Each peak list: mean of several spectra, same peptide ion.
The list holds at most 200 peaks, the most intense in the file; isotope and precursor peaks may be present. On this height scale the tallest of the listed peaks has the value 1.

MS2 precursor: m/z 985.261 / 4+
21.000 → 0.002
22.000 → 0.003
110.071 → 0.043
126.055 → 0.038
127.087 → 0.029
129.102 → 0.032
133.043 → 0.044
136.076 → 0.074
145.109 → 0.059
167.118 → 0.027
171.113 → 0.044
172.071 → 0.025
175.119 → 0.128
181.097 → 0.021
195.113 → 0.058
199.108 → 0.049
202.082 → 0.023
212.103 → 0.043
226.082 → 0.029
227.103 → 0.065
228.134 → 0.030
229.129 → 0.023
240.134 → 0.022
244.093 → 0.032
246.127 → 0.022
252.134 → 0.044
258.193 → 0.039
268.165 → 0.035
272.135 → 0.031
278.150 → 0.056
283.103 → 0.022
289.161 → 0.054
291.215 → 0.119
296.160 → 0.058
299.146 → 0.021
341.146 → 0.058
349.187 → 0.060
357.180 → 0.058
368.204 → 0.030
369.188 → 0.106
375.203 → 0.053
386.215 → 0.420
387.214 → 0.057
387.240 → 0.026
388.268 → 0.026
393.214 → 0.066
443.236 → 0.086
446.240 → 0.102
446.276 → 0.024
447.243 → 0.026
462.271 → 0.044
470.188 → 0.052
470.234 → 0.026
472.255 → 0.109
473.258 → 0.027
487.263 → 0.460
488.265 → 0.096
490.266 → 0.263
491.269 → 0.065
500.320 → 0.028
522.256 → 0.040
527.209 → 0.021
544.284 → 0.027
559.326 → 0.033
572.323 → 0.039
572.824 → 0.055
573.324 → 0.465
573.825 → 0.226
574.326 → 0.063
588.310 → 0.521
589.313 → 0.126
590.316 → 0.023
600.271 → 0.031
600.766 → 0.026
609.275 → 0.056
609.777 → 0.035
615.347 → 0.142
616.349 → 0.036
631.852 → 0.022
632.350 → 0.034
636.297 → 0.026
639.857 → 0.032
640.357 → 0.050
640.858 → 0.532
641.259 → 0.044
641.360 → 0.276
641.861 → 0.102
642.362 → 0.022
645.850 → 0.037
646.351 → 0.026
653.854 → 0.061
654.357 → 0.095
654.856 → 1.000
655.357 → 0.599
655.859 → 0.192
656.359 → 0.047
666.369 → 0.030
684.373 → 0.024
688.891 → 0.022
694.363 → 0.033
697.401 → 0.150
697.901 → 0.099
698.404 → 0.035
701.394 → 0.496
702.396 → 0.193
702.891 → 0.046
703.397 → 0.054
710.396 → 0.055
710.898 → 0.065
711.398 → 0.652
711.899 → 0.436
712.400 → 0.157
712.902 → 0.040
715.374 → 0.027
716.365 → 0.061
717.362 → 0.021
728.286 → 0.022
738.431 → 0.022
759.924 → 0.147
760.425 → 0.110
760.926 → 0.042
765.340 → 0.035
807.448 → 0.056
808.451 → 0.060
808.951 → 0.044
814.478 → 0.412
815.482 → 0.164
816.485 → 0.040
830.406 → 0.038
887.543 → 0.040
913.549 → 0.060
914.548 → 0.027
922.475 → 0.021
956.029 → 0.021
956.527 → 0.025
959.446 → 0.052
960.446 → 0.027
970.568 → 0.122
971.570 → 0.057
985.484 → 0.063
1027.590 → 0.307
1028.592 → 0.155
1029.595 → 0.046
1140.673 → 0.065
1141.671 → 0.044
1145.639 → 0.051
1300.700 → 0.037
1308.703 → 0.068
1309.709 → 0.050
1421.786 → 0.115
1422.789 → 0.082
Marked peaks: y1 at 175.12 | y2 at 289.16 | y3 at 386.22 | y4 at 487.26 | y5 at 588.31 | y6 at 701.39 | y7 at 814.48 | y8 at 913.55 | y9 at 970.57 | y10 at 1027.59 | y11 at 1140.67 | y12 at 1300.70 | b1 at 258.19 | b2 at 387.24 | b3 at 500.32 | b4 at 615.35 | b5 at 887.54 | b8 at 1145.64 | b8(2+) at 573.32 | b9 at 1308.70 | b9(2+) at 654.86 | b10 at 1421.79 | b10(2+) at 711.40 | b11(2+) at 759.92 | b12(2+) at 808.45 | b15(2+) at 956.03 | y2-17 at 272.14 | y3-18 at 368.20 | y3-17 at 369.19 | y4-17 at 470.23 | y6-17 at 684.37 | b9-18(2+) at 645.85 | int(PP-28) at 167.12 | int(LG) at 171.11 | int(GN) at 172.07 | int(PT-18) at 181.10 | int(PP) at 195.11 | int(PT) at 199.11 | int(NS) at 202.08 | int(PN) at 212.10 | int(EN-18) at 226.08 | int(PE) at 227.10 | int(LGG) at 228.13 | int(EN) at 244.09 | int(PPT-18) at 278.15 | int(PPT) at 296.16 | int(PEN) at 341.15 | int(PPPT) at 393.21 | int(PENE) at 470.19 | int(PPPPT) at 490.27 | int(PPTPE) at 522.26 | int(PENEG) at 527.21 | int(PPTPEN) at 636.30 | int(PENEGN) at 641.26 | Imm-C(cam) at 133.04 | Imm-Y at 136.08 | intact tag at 145.11 | y3+i at 387.21 | y4+i at 488.27 | int(PPPPT)+i at 491.27 | b8(2+)+i at 573.83 | b8(2+)+2i at 574.33 | y5+i at 589.31 | y5+2i at 590.32 | b4+i at 616.35 | b9-18(2+)+i at 646.35 | b9(2+)+i at 655.36 | b9(2+)+2i at 655.86 | b9(2+)+3i at 656.36 | y6+i at 702.40 | y6+2i at 703.40 | b10(2+)+i at 711.90 | b10(2+)+2i at 712.40 | b10(2+)+3i at 712.90 | b11(2+)+i at 760.43 | b11(2+)+2i at 760.93 | b12(2+)+i at 808.95 | y7+i at 815.48 | y7+2i at 816.49 | y8+i at 914.55 | b15(2+)+i at 956.53 | y9+i at 971.57 | y10+i at 1028.59 | y10+2i at 1029.60 | y11+i at 1141.67 | b9+i at 1309.71 | b10+i at 1422.79
Best hit: [iTRAQ4plex]-IELDK[iTRAQ4plex]SGNYLPPPPTPENEGNSC[Carbamidomethyl]LGGVILTTPNR
Posterior probability: 99%
Other candidates: none
Backbone bonds with an ion: 23 of 33

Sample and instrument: The sample originates from Plasmodium falciparum. Fragmentation was done with HCD.